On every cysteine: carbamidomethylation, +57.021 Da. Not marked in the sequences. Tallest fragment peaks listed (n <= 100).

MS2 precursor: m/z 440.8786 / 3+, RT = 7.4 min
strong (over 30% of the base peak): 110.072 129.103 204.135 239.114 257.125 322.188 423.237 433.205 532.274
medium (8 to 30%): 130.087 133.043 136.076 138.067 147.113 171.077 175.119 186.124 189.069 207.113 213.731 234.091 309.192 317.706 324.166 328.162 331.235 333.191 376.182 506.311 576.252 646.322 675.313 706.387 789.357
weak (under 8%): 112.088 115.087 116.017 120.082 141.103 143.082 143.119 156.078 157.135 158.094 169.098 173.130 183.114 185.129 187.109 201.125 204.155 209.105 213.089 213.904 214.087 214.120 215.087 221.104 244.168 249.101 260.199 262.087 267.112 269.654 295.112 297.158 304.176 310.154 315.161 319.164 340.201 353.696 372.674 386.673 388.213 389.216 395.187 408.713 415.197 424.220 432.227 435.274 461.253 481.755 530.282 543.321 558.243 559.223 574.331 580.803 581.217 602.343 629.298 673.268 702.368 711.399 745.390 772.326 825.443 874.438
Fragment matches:
147.113,y1
204.135,y2
319.164,y3
376.182,y4
433.205,y5
532.274,y6
646.322,y7
745.390,y8
874.438,y9
530.282,y11 2+
580.803,y12 2+
262.087,b2
576.252,b5
675.313,b6
789.357,b7
395.187,b7 2+
129.103,y1-H2O
130.087,y1-NH3
186.124,y2-H2O
187.109,y2-NH3
415.197,y5-H2O
629.298,y7-NH3
558.243,b5-H2O
559.223,b5-NH3
772.326,b7-NH3
386.673,b7-NH3 2+
133.043,a1
234.091,a2
214.120,internal VGG
328.162,internal NVGG
Putative peptide: CTGKEVNVGGDGK 99%
Chemical formula: C52H89N17O21S | Monoisotopic mass: 1319.6140 Da | Bond coverage: 11 of 12 | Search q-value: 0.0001 | Source protein: Alpha-amylase (amy2a, Q6P5J0) | Location: 478-490 | Taxon: Danio rerio | Order taken from the database: G3-K4

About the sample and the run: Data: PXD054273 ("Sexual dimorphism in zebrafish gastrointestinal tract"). Organism(s): Danio rerio. Recorded for this sample: material: gastrointestinal tract. The proteins underwent trypsin digestion. Note that the data were acquired on Q Exactive HF with HCD fragmentation.